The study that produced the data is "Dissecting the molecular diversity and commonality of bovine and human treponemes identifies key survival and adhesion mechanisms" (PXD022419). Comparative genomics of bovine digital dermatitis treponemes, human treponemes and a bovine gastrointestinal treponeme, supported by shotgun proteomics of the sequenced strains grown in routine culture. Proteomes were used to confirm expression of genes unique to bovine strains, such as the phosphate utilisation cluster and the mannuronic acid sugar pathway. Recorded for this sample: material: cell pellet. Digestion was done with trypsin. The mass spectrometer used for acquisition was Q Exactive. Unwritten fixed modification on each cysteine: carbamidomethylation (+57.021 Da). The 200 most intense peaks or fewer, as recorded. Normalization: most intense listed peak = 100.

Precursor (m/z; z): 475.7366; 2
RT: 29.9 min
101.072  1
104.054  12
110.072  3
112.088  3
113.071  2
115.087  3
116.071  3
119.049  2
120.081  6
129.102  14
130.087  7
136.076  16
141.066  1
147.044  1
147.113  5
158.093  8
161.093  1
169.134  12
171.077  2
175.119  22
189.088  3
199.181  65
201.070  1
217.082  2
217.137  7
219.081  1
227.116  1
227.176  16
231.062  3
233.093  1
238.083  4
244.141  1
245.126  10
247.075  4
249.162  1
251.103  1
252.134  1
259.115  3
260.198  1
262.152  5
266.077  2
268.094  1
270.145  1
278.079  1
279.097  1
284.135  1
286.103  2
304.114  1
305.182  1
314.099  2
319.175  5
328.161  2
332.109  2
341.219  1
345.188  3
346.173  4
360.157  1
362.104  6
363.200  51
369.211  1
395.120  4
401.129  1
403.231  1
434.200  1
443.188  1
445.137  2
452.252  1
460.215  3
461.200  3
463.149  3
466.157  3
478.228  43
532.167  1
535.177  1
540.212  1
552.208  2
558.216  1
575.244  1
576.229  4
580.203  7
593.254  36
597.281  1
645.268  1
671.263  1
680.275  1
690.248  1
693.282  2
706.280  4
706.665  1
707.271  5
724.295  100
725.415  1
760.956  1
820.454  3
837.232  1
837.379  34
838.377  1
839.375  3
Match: ILMDDTSR (near certain, 99%)
Modified residues: none
Elemental formula: C38H67N11O15S
Monoisotopic mass: 949.4539 Da
Precursor mass error: +5.0 ppm
Cleavages seen: 7 of 7
Neutral mass: 949.459 Da
Identified fragments: imm. M 104.054; imm. R-NH3 112.088; y1-NH3 158.093; internal TS-CO 161.093; internal TS-H2O 171.077; y1 175.119; internal TS 189.088; a2 199.181; internal DT 217.082; internal MD-CO 219.081; b2 227.176; internal DD 231.062; y2-H2O 244.141; y2-NH3 245.126; internal MD 247.075; y2 262.152; internal DTS-H2O 286.103; internal DTS 304.114; internal DDT-H2O 314.099; internal DDT 332.109; y3-H2O 345.188; y3-NH3 346.173; internal LMD 360.157; internal MDD 362.104; y3 363.200; y4-H2O 460.215; y4-NH3 461.200; internal MDDT 463.149; y4 478.228; y5-H2O 575.244; y5-NH3 576.229; y5 593.254; y6-H2O 706.280; y6-NH3 707.271; y6 724.295; y7 837.379; y7 M+1 838.377